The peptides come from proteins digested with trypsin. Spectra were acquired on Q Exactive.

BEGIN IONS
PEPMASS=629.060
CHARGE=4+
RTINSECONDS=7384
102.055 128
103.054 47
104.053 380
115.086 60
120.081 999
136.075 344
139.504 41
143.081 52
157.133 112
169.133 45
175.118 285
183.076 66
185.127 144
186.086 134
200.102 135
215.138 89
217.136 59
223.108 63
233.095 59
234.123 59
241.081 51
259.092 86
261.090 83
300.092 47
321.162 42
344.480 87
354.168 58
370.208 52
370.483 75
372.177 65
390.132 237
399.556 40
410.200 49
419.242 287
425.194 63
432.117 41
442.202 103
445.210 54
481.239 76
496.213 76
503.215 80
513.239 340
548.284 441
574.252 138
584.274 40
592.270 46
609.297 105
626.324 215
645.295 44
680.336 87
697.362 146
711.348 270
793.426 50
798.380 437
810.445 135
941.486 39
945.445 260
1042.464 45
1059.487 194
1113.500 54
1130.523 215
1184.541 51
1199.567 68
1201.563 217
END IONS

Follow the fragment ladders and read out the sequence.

The precursor is at m/z 629.060, its charge is 4+, and its neutral mass is 2512.211 Da.

For the y series, read from the C-terminus and start from water plus a proton (19.018):
y1 175.118: +156.100 = R
y3 419.242: +244.124 = possibly F + P, or L/I + M (order not shown)
y4 548.284: +129.042 = E
y5 711.348: +163.064 = Y
y6 798.380: +87.032 = S
y7 945.445: +147.065 = F
y8 1059.487: +114.042 = N
y9 1130.523: +71.036 = A
y10 1201.563: +71.040 = A
Subtracting the last y ion from MH+: 1311.66 = a gap, not read here

b ions read from the N-terminal end; the starting point is a proton (1.007):
b2 200.102: +199.095 = possibly A + Q (order not shown)
b4 442.202: +242.100 = possibly N + Q (order not shown)
b5 513.239: +71.037 = A
b6 626.324: +113.085 = L/I
b7 697.362: +71.038 = A
b8 810.445: +113.083 = L/I
b9 941.486: +131.041 = M
b11 1199.567: +258.081 = a mass that would fit E + E

From b 1199.567, y 1201.563 and the neutral mass: 113.10 = L/I

Result: [199.095 Da][242.100 Da]ALALM[258.081 Da]LAANFSYE[244.124 Da]R, incomplete where a mass is shown. Read L as L or I.

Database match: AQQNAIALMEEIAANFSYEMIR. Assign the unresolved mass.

AQ weighs 199.096, for the gap of 199.095.
QN weighs 242.102, for the gap of 242.100.
EE weighs 258.085, for the gap of 258.081.
MI weighs 244.125, for the gap of 244.124.
The peptide's calculated mass is 2512.209 Da.

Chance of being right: 99%
Explained peaks: immonium F = 120.08; y4 = 548.28; y6 = 798.38; immonium M = 104.05; immonium Y = 136.08; b5 = 513.24; y3 = 419.24; y1 = 175.12; y5 = 711.35; y7 = 945.45; internal-MEE = 390.13; y10 = 1201.56; y9 = 1130.52; b6 = 626.32; y8 = 1059.49; b7 = 697.36; internal-AI = 185.13; b2 = 200.10; b8 = 810.45; internal-NA = 186.09; immonium E = 102.06; internal-AI-CO = 157.13; b6-NH3 = 609.30; b4 = 442.20; b7-NH3 = 680.34; internal-EE = 259.09; internal-ME = 261.09; internal-LMEE = 503.22; b5-NH3 = 496.21; b11 = 1199.57; b2-NH3 = 183.08; internal-EEI = 372.18; internal-AA-CO = 115.09; internal-ME-CO = 233.10; y9-NH3 = 1113.50; internal-ALME = 445.21; internal-NAIA = 370.21; internal-AA = 143.08; y10-NH3 = 1184.54; internal-EE-H2O = 241.08; b8-NH3 = 793.43; y8-NH3 = 1042.46; b9 = 941.49